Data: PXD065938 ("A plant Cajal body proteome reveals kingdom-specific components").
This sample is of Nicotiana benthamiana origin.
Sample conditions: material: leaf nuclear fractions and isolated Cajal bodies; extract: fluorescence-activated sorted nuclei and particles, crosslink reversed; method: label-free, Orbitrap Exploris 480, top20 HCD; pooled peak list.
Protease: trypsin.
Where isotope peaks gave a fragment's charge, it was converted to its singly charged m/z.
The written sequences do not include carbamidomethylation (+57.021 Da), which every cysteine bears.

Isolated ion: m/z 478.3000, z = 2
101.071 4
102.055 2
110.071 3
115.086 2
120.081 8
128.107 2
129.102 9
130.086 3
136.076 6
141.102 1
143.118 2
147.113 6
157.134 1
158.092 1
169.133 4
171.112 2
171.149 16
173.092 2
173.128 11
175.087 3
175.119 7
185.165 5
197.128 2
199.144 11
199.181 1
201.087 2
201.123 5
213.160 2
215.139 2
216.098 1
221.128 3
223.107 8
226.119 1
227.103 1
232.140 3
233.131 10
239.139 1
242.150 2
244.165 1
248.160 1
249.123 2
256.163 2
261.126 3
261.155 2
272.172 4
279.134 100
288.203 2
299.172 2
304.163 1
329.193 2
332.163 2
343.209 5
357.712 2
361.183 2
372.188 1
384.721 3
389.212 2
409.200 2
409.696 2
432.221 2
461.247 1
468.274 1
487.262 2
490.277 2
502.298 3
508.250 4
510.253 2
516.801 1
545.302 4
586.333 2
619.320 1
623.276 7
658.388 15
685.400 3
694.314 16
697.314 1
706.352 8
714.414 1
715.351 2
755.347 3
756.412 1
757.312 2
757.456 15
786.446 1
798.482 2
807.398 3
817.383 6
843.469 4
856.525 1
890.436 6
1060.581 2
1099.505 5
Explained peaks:
- immonium Q, 101.071
- y1-H2O, 129.102
- y1-NH3, 130.086
- y1, 147.113
- a2, 171.149
- b2, 199.144
- y2, 261.155
- y3-NH3, 372.188
- y3, 389.212
- y4, 502.298
- y6, 658.388
- y7, 757.456
- y8, 856.525
Leading candidate: VVVGVIQNK, 0.99
PTMs: none; Molecular formula: C43H78N12O12; Precursor error: -0.8 ppm; Matched intensity: 21%; Bond coverage: 7 of 8; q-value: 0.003; Measured neutral mass: 954.585 Da; Cleavage: one end was not made by the enzyme